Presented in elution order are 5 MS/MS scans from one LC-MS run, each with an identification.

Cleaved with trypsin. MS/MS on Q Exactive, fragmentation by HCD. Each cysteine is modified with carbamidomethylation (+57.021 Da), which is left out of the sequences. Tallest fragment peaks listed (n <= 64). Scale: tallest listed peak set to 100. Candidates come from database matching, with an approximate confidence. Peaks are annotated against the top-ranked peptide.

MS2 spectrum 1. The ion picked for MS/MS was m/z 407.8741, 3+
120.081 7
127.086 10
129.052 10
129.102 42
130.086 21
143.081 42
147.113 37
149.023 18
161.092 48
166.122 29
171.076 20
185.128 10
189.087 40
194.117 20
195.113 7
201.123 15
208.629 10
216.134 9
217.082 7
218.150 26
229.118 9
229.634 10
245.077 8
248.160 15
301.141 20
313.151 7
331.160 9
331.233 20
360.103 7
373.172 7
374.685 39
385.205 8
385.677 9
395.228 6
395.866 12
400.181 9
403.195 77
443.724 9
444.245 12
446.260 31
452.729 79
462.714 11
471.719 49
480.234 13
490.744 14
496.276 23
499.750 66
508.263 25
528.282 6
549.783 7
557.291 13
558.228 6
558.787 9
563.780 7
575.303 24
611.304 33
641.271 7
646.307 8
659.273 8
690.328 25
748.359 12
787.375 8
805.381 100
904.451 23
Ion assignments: 147.113: y1 +K, 218.150: y2 +A, 331.233: y3 +L, 166.122: y3^2, 446.260: y4 +D, 575.303: y5 +E, 690.328: y6 +D, 216.134: b2 +SK, 331.160: b3 +D, 444.245: b4 +L, 646.307: b6 +SD, 129.102: y1-H2O, 130.086: y1-NH3, 201.123: y2-NH3, 557.291: y5-H2O, 313.151: b3-H2O, 360.103: internal DED
Peptide call: SKDLSDEDLAK via the M+1 peak (prob. 0.99)
Modified residues: none | Chemical formula: C50H85N13O22 | Intensity explained: 25% | Backbone bonds with an ion: 9 of 10

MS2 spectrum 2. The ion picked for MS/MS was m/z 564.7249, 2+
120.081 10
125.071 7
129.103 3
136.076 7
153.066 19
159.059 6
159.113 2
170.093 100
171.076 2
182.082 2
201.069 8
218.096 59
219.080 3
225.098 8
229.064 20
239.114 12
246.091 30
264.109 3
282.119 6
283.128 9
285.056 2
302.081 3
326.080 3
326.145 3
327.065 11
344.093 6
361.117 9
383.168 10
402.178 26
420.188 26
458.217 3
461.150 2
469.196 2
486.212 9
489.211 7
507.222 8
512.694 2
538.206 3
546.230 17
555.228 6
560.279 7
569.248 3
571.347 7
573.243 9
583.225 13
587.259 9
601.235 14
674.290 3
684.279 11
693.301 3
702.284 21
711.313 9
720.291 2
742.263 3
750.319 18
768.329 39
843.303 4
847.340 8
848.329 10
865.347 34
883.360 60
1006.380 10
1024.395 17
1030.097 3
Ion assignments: 182.082: y1 +Y, 283.128: y2 +T, 420.188: y3 +H, 507.222: y4 +S, 711.313: y6 +FG, 768.329: y7 +G, 883.360: y8 +D, 246.091: b2 +NM, 361.117: b3 +D, 402.178: y3-H2O, 489.211: y4-H2O, 546.230: y5-H2O, 693.301: y6-H2O, 750.319: y7-H2O, 865.347: y8-H2O, 229.064: b2-NH3, 344.093: b3-NH3, 218.096: a2, 225.098: internal SH, 239.114: internal HT, 264.109: internal GSH-H2O, 282.119: internal GSH, 326.145: internal SHT, 383.168: internal GSHT, 120.081: immonium F, 136.076: immonium Y
Peptide call: NMDGFGSHTY (prob. 0.99)
Modified residues: none | Chemical formula: C48H65N13O17S | Intensity explained: 56% | Backbone bonds with an ion: 7 of 9 | Peptide ends: one end was not made by the enzyme

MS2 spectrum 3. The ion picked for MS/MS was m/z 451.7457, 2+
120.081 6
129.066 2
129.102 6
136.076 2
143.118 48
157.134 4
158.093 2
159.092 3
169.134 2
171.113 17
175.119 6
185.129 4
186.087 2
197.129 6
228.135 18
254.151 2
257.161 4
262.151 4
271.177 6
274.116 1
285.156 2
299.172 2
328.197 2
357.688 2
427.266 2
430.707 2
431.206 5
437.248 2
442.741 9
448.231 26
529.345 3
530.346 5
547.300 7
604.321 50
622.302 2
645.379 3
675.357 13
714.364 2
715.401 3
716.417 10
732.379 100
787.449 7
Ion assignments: 175.119: y1 +R, 262.151: y2 +S, 448.231: y3 +W, 547.300: y4 +V, 604.321: y5 +G, 675.357: y6 +A, 732.379: y7 +G, 171.113: b2 +GL, 228.135: b3 +G, 299.172: b4 +A, 158.093: y1-NH3, 431.206: y3-NH3, 714.364: y7-H2O, 357.688: y7-H2O^2, 437.248: b6-H2O, 143.118: a2, 271.177: a4, 442.741: precursor-H2O^2, 129.066: internal GA, 186.087: internal GAG, 285.156: internal GAGV, 159.092: immonium W
Peptide call: GLGAGVWSR (prob. 0.99)
Modified residues: none | Chemical formula: C40H63N13O11 | Intensity explained: 81% | Backbone bonds with an ion: 7 of 8 | Peptide ends: one end was not made by the enzyme

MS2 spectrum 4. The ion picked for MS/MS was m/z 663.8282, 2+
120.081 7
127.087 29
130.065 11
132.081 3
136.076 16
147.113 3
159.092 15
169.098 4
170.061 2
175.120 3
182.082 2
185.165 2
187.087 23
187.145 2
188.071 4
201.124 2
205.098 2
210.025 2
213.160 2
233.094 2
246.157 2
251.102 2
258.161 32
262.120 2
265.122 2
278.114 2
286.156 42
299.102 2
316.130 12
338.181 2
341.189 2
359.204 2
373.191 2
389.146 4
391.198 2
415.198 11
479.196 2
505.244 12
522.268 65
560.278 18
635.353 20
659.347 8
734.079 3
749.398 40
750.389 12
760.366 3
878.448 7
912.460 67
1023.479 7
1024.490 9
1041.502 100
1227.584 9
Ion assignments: 182.082: y1 +Y, 338.181: y2 +R, 522.268: y4 +PS, 635.353: y5 +L, 749.398: y6 +N, 912.460: y7 +Y, 1041.502: y8 +E, 1227.584: y9 +W, 286.156: b2 +VW, 415.198: b3 +E, 505.244: y4-NH3, 258.161: a2, 278.114: internal YN, 316.130: internal WE, 391.198: internal YNL, 479.196: internal WEY, 136.076: immonium Y, 159.092: immonium W
Peptide call: VWEYNLPSRY (prob. 0.99)
Modified residues: none | Chemical formula: C63H87N15O17 | Intensity explained: 70% | Backbone bonds with an ion: 8 of 9 | Peptide ends: one end was not made by the enzyme

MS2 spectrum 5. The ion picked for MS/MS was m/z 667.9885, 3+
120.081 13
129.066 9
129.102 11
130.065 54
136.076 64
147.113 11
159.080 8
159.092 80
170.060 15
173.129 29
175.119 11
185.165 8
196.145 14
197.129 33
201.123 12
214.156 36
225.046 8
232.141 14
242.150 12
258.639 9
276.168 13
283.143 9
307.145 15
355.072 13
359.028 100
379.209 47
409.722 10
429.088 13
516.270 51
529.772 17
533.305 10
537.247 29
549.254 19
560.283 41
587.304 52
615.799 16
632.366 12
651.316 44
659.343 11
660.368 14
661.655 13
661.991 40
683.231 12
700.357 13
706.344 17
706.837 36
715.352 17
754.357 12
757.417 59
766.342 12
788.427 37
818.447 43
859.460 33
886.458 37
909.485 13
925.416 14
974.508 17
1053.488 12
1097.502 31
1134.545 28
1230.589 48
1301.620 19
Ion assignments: 175.119: y1 +R, 232.141: y2 +G, 379.209: y3 +F, 516.270: y4 +H, 258.639: y4^2, 587.304: y5 +A, 757.417: y7 +GL, 886.458: y8 +E, 529.772: y10^2 +AT, 1230.589: y12 +GD, 615.799: y12^2, 1301.620: y13 +A, 651.316: y13^2, 715.352: y14^2 +Q, 242.150: b2 +QI, 706.344: y14-H2O^2, 706.837: y14-NH3^2, 754.357: b7-NH3, 925.416: b9-H2O, 1097.502: b11-H2O, 214.156: a2, 661.655: precursor-H2O^3, 661.991: precursor-NH3^3, 129.066: internal AG, 120.081: immonium F, 159.092: immonium W
Peptide call: QIGSWQAGDATEGLAHFGR via the M+1 peak (prob. 0.98)
Modified residues: none | Chemical formula: C87H129N27O28 | Intensity explained: 49% | Backbone bonds with an ion: 12 of 18